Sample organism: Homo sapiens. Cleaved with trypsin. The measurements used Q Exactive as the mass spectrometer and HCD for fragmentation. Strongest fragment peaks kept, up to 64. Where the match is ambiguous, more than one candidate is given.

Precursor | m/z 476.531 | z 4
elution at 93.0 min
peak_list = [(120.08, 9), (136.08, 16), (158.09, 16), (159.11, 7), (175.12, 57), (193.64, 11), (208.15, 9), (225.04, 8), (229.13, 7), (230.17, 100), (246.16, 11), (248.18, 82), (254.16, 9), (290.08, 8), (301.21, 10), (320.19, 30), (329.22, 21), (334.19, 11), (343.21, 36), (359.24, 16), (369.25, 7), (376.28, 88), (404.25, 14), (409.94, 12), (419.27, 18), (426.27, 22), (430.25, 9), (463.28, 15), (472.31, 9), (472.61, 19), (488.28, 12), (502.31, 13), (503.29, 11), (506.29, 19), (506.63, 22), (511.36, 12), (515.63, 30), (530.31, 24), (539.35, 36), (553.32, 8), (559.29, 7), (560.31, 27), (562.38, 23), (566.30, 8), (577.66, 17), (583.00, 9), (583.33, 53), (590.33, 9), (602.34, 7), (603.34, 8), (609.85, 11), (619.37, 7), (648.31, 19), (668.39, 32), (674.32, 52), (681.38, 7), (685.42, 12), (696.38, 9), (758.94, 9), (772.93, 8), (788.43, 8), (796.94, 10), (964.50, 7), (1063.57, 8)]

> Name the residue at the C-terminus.
R (arginine).

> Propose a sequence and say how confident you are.
[TMT6plex]-RGLEVNK[TMT6plex]C[Carbamidomethyl]EIAR, 99%

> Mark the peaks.
230.17,cleaved tag
175.12,y1
539.35,b3-NH3
343.21,b4^2+
668.39,b4-NH3
515.63,b9^3+
560.31,y7^2+
426.27,b2-NH3
648.31,y5
472.61,b8^3+
419.27,b7^3+
359.24,y3
158.09,y1-NH3
488.28,y4
685.42,b4
246.16,y2
193.64,b1^2+
609.85,y8^2+
503.29,y6^2+
553.32,b10^3+
772.93,b9^2+
229.13,y2-NH3